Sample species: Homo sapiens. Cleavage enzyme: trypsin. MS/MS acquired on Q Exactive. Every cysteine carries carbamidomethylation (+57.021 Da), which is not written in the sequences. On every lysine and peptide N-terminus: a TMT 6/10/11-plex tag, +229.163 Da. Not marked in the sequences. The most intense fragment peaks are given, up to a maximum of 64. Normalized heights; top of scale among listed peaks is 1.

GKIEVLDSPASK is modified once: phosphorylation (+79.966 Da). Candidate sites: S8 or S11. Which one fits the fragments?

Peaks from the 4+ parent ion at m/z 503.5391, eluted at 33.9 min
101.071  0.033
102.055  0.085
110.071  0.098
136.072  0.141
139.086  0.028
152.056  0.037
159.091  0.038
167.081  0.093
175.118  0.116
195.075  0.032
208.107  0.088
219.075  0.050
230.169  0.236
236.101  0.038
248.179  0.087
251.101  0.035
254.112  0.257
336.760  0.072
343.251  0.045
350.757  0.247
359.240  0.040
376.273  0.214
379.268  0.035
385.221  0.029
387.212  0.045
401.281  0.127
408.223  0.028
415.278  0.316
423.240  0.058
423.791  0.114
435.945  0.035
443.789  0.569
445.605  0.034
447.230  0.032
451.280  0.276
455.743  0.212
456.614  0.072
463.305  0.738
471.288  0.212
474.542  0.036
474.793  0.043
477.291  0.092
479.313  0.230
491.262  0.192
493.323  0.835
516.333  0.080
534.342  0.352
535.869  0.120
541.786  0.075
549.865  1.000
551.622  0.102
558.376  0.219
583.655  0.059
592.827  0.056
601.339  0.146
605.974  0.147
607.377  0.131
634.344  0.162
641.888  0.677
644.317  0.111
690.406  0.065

Modification at S8 explains y2 at 463.305 and y3 at 534.342; modification at S11 does not. Position of the modification: S8. Written out: GKIEVLDS(+79.97)PASK.

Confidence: 99%
Peak assignments:
ion	m/z
Imm-E	102.055
cleaved tag	230.169
y1	376.273
b3++	379.268
y6-H3PO4++	408.223
b4++	443.789
y2	463.305
b5++	493.323
y3-H2O	516.333
y3	534.342
b6++	549.865
b7++	607.377
b8-H3PO4++	641.888